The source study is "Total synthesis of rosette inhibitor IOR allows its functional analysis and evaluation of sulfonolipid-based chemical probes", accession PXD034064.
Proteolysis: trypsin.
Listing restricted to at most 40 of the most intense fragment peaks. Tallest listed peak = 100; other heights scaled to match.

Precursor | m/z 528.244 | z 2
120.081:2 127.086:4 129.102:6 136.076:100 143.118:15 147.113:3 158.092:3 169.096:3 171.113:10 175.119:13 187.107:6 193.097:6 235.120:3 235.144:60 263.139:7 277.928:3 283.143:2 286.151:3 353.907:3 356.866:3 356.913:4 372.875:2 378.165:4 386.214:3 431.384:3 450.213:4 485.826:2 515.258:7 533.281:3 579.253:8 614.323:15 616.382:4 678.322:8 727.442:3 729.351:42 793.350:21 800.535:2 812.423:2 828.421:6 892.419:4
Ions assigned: 175.12: y1; 450.21: y3; 579.25: y4; 678.32: y5; 793.35: y6; 892.42: y7; 263.14: b2; 378.17: b3; 158.09: y1-NH3; 286.15: y2-NH3; 386.21: y3-CH4SO; 515.26: y4-CH4SO; 614.32: y5-CH4SO; 729.35: y6-CH4SO; 828.42: y7-CH4SO; 235.14: a2; 136.08: imm Y
Best candidate: YVDVEM(+15.99)QR (prob. 0.99)
Modifications: oxidation on M6 | Monoisotopic mass: 1054.4753 Da | Explained intensity: 77% | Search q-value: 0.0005 | Source protein: Importin N-terminal domain-containing protein (PTSG_11579, F2TW87) | Position in protein: 171-178 | Species: Salpingoeca rosetta | Observed mass: 1054.473 Da